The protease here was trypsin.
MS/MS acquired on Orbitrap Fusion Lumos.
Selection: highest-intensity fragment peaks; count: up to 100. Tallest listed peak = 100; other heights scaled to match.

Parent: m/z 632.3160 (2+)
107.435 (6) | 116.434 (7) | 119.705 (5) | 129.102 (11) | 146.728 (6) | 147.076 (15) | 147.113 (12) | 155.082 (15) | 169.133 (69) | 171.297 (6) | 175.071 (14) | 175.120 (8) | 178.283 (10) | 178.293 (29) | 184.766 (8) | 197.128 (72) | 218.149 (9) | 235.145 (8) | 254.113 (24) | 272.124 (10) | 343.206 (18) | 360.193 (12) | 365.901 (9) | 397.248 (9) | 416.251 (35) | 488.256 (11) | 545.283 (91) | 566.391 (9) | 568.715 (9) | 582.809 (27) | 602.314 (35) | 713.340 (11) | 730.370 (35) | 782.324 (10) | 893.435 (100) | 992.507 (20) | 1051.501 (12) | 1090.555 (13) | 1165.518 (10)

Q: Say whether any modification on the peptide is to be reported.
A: No, there is none to report.

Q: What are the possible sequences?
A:
  SSPVYQGEPTAK | 99%

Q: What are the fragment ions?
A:
893.435,y8
545.283,y5
197.128,int(PV)
169.133,int(PV-CO)
416.251,y4
602.314,y6
730.370,y7
254.113,b3-H2O
992.507,y9
147.076,a2
175.071,b2
147.113,y1
360.193,int(PVY)
713.340,y7-NH3
129.102,y1-H2O
272.124,b3
218.149,y2

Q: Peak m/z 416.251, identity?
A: It is y4 at m/z 416.251: the last 4 residues (PTAK), charge 1+.

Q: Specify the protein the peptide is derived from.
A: Fanconi anemia group B protein (LOC108707919, A0A1L8HCW5), residues 530 to 541.

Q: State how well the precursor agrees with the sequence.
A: Referenced to the computed m/z of 632.3144, the error is +2.5 ppm.